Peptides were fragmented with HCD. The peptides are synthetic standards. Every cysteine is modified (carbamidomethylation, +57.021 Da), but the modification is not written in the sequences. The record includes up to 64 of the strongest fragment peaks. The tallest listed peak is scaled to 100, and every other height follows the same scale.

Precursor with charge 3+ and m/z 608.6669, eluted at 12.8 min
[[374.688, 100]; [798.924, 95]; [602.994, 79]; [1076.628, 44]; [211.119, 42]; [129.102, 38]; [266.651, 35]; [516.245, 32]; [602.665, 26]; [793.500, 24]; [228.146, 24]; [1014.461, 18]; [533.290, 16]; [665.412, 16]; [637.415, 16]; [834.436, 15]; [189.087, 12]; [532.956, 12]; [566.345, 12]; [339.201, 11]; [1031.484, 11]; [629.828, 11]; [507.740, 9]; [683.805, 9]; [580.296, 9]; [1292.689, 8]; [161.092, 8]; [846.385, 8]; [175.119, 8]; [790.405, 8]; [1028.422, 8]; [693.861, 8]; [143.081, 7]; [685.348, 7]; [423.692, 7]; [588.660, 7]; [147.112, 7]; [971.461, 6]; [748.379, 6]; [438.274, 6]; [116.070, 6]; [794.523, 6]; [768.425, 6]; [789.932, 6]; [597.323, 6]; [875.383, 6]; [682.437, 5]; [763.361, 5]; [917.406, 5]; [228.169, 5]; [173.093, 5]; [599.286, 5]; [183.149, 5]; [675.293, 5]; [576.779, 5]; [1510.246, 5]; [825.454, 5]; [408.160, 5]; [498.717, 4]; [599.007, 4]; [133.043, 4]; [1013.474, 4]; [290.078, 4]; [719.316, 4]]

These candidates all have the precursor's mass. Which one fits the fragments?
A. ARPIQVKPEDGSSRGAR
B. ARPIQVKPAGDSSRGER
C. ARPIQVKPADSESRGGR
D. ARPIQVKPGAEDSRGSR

Option: C; peptide: ARPIQVKPADSESRGGR. Ion matches (b and y): 14 for A, 13 for B, 19 for C and 13 for D.

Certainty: very high, 99%
Fragment assignments:
175.12 y1
211.12 b2-NH3
228.15 b2
228.17 internal-VK
266.65 y5++
339.20 internal-PIQ
374.69 y7++
423.69 y8-NH3++
438.27 b4
507.74 y10-NH3++
516.25 y10++
532.96 y15+++
533.29 y15+++ isotope
566.35 b5
580.30 y11++
602.67 parent-H2O+++
602.99 parent-NH3+++
629.83 y12++
637.42 a6
665.41 b6
685.35 y13-NH3++
693.86 y13++
748.38 y7
768.43 b14++
789.93 y15-H2O++
790.41 y15-NH3++
793.50 b7
798.92 y15++
825.45 b16++
846.39 y8-NH3
917.41 y9-NH3
1013.47 y10-H2O
1014.46 y10-NH3
1031.48 y10
1076.63 b10
1292.69 b12